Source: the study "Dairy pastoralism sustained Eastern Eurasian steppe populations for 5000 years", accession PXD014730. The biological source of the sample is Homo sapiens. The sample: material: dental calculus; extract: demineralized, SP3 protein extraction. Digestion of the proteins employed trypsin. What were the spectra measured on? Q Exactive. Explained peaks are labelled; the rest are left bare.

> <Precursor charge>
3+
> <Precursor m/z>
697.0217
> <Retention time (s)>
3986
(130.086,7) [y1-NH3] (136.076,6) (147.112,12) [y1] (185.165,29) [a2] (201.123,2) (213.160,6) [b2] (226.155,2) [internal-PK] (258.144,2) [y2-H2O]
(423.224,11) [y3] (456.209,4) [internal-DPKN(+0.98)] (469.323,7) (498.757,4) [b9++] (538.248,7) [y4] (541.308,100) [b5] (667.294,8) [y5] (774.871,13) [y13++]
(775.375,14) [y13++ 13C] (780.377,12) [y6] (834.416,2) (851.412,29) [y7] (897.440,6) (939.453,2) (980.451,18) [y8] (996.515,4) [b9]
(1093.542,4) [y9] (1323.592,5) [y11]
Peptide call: LVGRDPKN(+0.98)N(+0.98)LEALEDFEK
Posterior probability: 0.98
PTMs: deamidation on N8 and deamidation on N9
Mass error: +2.8 ppm
Share of listed intensity explained: 92%
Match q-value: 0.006
Protein: Lipocalin-1 (LCN1, P31025)
Location: 133-150
Taxon: Homo sapiens
Observed mass: 2088.043 Da